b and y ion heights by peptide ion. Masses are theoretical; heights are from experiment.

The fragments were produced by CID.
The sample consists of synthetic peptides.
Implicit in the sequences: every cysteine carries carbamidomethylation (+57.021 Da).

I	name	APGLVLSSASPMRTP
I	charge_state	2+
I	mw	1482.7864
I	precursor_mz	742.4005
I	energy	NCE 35
mz | abundance | assignment
--- | --- | ---
217.118 | 5 | y2
226.119 | 6 | b3
339.203 | 48 | b4
373.219 | 13 | y3
380.195 | 10 | y7 2+
438.271 | 64 | b5
467.227 | 6 | y9 2+
504.260 | 3 | y4
551.355 | 92 | b6
573.303 | 18 | y11 2+
601.313 | 13 | y5
634.345 | 117 | b13 2+
638.387 | 40 | b7
658.356 | 13 | y13 2+
684.869 | 999 | b14 2+
688.345 | 33 | y6
706.882 | 36 | y14 2+
725.419 | 73 | b8
759.382 | 5 | y7
796.456 | 10 | b9
846.414 | 96 | y8
883.488 | 9 | b10
933.446 | 169 | y9
980.541 | 3 | b11
1046.530 | 162 | y10
1111.582 | 17 | b12
1145.598 | 64 | y11
1258.682 | 5 | y12
1267.683 | 31 | b13
1315.704 | 4 | y13
1368.730 | 24 | b14
1412.757 | 1 | y14
//

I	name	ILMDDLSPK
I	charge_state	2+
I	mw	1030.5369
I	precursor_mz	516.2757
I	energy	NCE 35
mz | abundance | assignment
--- | --- | ---
147.113 | 2 | y1
227.175 | 291 | b2
244.166 | 29 | y2
280.158 | 1 | y5 2+
331.198 | 63 | y3
358.216 | 19 | b3
403.192 | 40 | y7 2+
444.282 | 33 | y4
459.734 | 46 | y8 2+
473.243 | 22 | b4
559.309 | 25 | y5
588.270 | 27 | b5
674.336 | 137 | y6
701.354 | 33 | b6
788.386 | 29 | b7
805.376 | 999 | y7
885.439 | 7 | b8
918.460 | 69 | y8
//

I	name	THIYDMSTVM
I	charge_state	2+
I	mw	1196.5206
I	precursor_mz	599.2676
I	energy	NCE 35
mz | abundance | assignment
--- | --- | ---
239.114 | 28 | b2
249.127 | 250 | y2
350.174 | 67 | y3
352.198 | 27 | b3
381.168 | 16 | b6 2+
437.206 | 157 | y4
475.208 | 103 | b8 2+
524.742 | 999 | b9 2+
548.744 | 31 | y9 2+
568.247 | 241 | y5
630.288 | 41 | b5
683.274 | 41 | y6
761.329 | 218 | b6
846.337 | 16 | y7
848.361 | 107 | b7
949.408 | 465 | b8
959.421 | 8 | y8
1048.477 | 567 | b9
//

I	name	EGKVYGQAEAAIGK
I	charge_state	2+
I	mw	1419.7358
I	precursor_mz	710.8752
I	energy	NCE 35
mz | abundance | assignment
--- | --- | ---
204.134 | 34 | y2
315.166 | 63 | b3
317.218 | 70 | y3
330.190 | 1 | y7 2+
388.255 | 55 | y4
394.219 | 2 | y8 2+
414.235 | 199 | b4
417.211 | 4 | b8 2+
459.293 | 107 | y5
504.261 | 10 | y10 2+
517.251 | 10 | b10 2+
553.796 | 10 | y11 2+
577.298 | 146 | b5
588.335 | 81 | y6
609.312 | 14 | b12 2+
617.843 | 215 | y12 2+
634.320 | 23 | b6
637.822 | 13 | b13 2+
646.354 | 263 | y13 2+
659.372 | 147 | y7
762.378 | 30 | b7
787.431 | 63 | y8
833.415 | 21 | b8
844.452 | 590 | y9
962.458 | 46 | b9
1007.516 | 999 | y10
1033.495 | 32 | b10
1104.532 | 79 | b11
1106.584 | 378 | y11
1217.616 | 177 | b12
1234.679 | 1 | y12
1274.638 | 45 | b13
1291.700 | 1 | y13
//

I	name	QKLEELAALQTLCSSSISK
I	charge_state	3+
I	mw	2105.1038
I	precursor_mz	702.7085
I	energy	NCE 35
mz | abundance | assignment
--- | --- | ---
234.145 | 179 | y2
250.147 | 4 | b4 2+
257.161 | 38 | b2
261.150 | 47 | y5 2+
347.229 | 96 | y3
370.245 | 56 | b3
371.211 | 95 | b6 2+
384.681 | 74 | y7 2+
406.729 | 37 | b7 2+
434.261 | 491 | y4
441.223 | 173 | y8 2+
442.248 | 235 | b8 2+
498.790 | 242 | b9 2+
499.287 | 221 | b4
521.293 | 218 | y5
555.777 | 350 | y10 2+
562.819 | 365 | b10 2+
608.325 | 480 | y6
612.319 | 239 | y11 2+
613.343 | 711 | b11 2+
628.330 | 289 | b5
647.837 | 243 | y12 2+
669.885 | 400 | b12 2+
683.356 | 252 | y13 2+
741.414 | 127 | b6
749.900 | 198 | b13 2+
768.356 | 999 | y7
793.416 | 287 | b14 2+
804.419 | 177 | y15 2+
812.451 | 153 | b7
836.932 | 655 | b15 2+
880.448 | 317 | b16 2+
881.440 | 693 | y8
883.488 | 365 | b8
925.482 | 105 | y17 2+
936.990 | 651 | b17 2+
980.506 | 474 | b18 2+
982.487 | 621 | y9
989.530 | 82 | y18 2+
996.572 | 169 | b9
1110.546 | 256 | y10
1124.631 | 112 | b10
1223.630 | 43 | y11
1225.679 | 72 | b11
1294.667 | 14 | y12
1338.763 | 17 | b12
1365.704 | 3 | y13
1478.788 | 4 | y14
//

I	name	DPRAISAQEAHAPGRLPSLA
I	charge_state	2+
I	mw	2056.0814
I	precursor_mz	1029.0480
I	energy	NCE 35
mz | abundance | assignment
--- | --- | ---
369.188 | 12 | b3
387.224 | 73 | y4
440.225 | 27 | b4
500.308 | 73 | y5
520.262 | 9 | b10 2+
545.312 | 10 | y11 2+
553.309 | 14 | b5
624.310 | 49 | b12 2+
640.341 | 61 | b6
656.409 | 53 | y6
701.347 | 140 | b14 2+
709.381 | 34 | y14 2+
711.378 | 91 | b7
713.430 | 290 | y7
779.398 | 69 | b15 2+
809.439 | 136 | y16 2+
810.483 | 300 | y8
839.437 | 87 | b8
881.520 | 146 | y9
884.466 | 66 | b17 2+
923.008 | 999 | y18 2+
968.480 | 165 | b9
984.524 | 914 | b19 2+
1018.579 | 49 | y10
1039.517 | 17 | b10
1089.616 | 777 | y11
1176.576 | 62 | b11
1218.659 | 39 | y12
1247.613 | 104 | b12
1344.666 | 62 | b13
1346.718 | 54 | y13
1417.755 | 62 | y14
1504.787 | 68 | y15
1557.788 | 51 | b15
1617.871 | 40 | y16
1670.872 | 11 | b16
1688.908 | 94 | y17
1767.925 | 4 | b17
1854.957 | 2 | b18
//